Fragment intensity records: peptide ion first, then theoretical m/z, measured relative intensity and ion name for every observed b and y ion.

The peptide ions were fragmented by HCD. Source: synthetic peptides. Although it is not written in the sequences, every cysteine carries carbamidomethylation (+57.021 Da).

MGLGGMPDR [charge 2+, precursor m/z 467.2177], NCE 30
175.1190 132 y1
189.0692 306 b2
290.1459 4 y2
302.1533 82 b3
359.1747 17 b4
373.1867 31 y7++
387.1987 227 y3
401.6974 3 y8++
416.1962 15 b5
518.2391 59 y4
547.2367 3 b6
575.2606 242 y5
632.2820 999 y6
745.3661 172 y7
802.3876 533 y8

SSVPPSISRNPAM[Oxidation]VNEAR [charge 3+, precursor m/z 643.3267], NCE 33
175.0713 68 b2
175.1190 105 y1
246.1561 186 y2
452.2213 11 y8++
489.2416 12 y4
587.2933 13 y10++
588.3100 55 y5
630.8093 90 y11++
687.3513 116 y12++
730.8674 334 y13++
735.3454 66 y6
777.3907 28 b15++
779.3937 999 y14++
827.9201 760 y15++
877.4543 15 y16++

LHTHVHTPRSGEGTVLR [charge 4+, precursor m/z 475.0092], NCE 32
175.1190 226 y1
245.1321 17 b4++
251.1503 496 b2
288.2030 130 y2
352.1979 74 b3
363.1957 72 b6++
387.2714 142 y3
437.2372 301 y12+++
462.2459 39 b8++
470.2600 74 y13+++
488.3191 19 y4
489.2568 129 b4
504.2552 19 b14+++
515.9464 143 y14+++
536.2989 999 y10++
545.3406 129 y5
549.6289 665 y15+++
574.9727 51 b16+++
586.8228 892 y11++
588.3253 125 b5
595.3152 319 y16+++
655.3522 811 y12++
704.8864 570 y13++
755.8791 45 b14++
773.4158 216 y14++
818.4366 63 y8
823.9397 75 y15++

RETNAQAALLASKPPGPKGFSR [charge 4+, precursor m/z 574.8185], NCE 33
175.1190 114 y1
251.1244 21 b4++
262.1510 53 y2
286.1510 17 b2
286.6430 154 b5++
350.6723 217 b6++
374.7086 16 y7++
386.1908 449 b7++
387.1987 48 b3
410.2314 106 y12+++
421.7094 209 b8++
423.2350 69 y8++
447.9261 118 y13+++
466.2408 79 y4
471.7614 999 y9++
478.2514 73 b9++
485.6208 66 y14+++
501.2416 122 b4
535.8089 74 y10++
570.3120 28 b11++
572.2787 184 b5
579.3250 235 y11++
614.8435 716 y12++
671.3855 514 y13++
691.3886 39 y6
700.3373 239 b6
727.9276 231 y14++
748.4100 29 y7
763.4461 95 y15++
771.3744 207 b7
798.9647 81 y16++
842.4115 413 b8
845.4628 140 y8
898.5125 35 y18++
942.5156 491 y9
944.5236 77 b19++
955.4955 205 b9